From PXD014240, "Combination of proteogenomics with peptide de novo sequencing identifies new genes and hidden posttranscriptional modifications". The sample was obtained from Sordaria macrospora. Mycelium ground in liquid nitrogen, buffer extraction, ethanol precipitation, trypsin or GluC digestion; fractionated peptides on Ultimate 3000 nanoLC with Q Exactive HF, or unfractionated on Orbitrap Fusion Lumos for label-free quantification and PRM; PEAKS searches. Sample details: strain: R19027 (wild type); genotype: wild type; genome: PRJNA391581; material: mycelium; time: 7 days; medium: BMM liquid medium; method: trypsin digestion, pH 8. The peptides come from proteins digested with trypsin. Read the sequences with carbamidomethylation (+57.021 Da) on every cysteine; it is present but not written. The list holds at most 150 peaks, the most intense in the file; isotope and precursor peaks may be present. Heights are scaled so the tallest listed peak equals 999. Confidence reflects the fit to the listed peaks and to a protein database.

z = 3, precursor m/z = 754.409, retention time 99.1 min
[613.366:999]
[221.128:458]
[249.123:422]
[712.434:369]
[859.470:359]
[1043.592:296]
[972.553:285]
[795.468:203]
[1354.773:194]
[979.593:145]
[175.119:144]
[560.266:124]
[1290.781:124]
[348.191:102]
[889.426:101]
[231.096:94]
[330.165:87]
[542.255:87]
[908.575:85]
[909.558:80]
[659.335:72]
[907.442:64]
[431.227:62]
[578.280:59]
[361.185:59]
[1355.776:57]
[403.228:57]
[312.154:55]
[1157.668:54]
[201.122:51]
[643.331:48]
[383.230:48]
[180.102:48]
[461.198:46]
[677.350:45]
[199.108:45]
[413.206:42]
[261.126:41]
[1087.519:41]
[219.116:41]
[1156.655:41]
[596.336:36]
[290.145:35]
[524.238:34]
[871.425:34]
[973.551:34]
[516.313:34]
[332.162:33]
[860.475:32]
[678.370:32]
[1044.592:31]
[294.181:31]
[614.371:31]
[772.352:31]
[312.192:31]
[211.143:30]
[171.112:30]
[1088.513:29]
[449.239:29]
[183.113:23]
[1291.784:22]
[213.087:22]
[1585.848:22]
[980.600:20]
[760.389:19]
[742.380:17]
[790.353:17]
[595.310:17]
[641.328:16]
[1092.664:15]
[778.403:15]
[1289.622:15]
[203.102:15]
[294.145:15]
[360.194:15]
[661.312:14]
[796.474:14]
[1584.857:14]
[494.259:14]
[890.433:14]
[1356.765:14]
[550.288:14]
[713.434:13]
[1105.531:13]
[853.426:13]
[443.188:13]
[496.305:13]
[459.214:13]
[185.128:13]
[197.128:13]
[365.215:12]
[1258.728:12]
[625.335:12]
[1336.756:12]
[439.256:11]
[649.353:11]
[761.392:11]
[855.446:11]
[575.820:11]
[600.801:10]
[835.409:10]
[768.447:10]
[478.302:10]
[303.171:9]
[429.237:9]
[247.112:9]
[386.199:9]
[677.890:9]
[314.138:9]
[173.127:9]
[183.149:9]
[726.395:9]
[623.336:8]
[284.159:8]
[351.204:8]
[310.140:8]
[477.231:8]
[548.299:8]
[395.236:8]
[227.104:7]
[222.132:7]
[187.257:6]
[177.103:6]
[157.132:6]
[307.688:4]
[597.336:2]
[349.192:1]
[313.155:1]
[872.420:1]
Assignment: TFVTEVTEPTLALM[Oxidation]VPLLDR
Assignment confidence: firm, 99%
PTMs: oxidation on M14
Formula: C102H169N23O32S
Calculated monoisotopic mass: 2260.2025 Da
Explained intensity: 85%
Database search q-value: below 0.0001
From protein: Elongation factor 3 (SMACR_03040, A0A8S8ZNZ7)
Position in protein: 240-259
Protein's organism: Sordaria macrospora
Neutral mass: 2260.205 Da
Order taken from the database: T1-F2, P9-T10
Peak assignments:
157.132  int LA-CO
171.112  int PT-CO
173.127  int VT-CO
175.119  y1
183.113  int VT-H2O
183.149  int PL-CO
185.128  int LA
197.128  int VP
199.108  int PT
201.122  int VT
203.102  int TE-CO
211.143  int PL
213.087  int TE-H2O
219.116  int M[Oxidation]V-CO
221.128  a2
222.132  a2 iso1
227.104  int EP
231.096  int TE
247.112  int M[Oxidation]V
249.123  b2
261.126  int LM[Oxidation]
290.145  y2
294.181  int PTL-H2O
312.154  int VTE-H2O
312.192  int PTL
313.155  int VTE-H2O iso1
330.165  int VTE
332.162  int ALM[Oxidation]
348.191  b3
349.192  b3 iso1
360.194  int LM[Oxidation]V
383.230  int PTLA
386.199  y3-NH3
403.228  y3
429.237  int VTEV
431.227  b4-H2O
439.256  int PLLD
449.239  b4
477.231  int FVTE
516.313  y4
550.288  a5
560.266  b5-H2O
578.280  b5
596.336  y5-NH3
597.336  y5-NH3 iso1
613.366  y5
614.371  y5 iso1
649.353  a6
659.335  b6-H2O
677.350  b6
677.890  y12 2+
712.434  y6
713.434  y6 iso1
760.389  b7-H2O
761.392  b7-H2O iso1
778.403  b7
795.468  y7-CH4SO
796.474  y7-CH4SO iso1
859.470  y7
860.475  y7 iso1
889.426  b8-H2O
890.433  b8-H2O iso1
907.442  b8
972.553  y8
973.551  y8 iso1
979.593  y9-CH4SO
980.600  y9-CH4SO iso1
1043.592  y9
1044.592  y9 iso1
1087.519  b10-H2O
1088.513  b10-H2O iso1
1105.531  b10
1290.781  y12-CH4SO
1291.784  y12-CH4SO iso1
1336.756  y12-H2O
1354.773  y12
1355.776  y12 iso1
1584.857  y14
1585.848  y14 iso1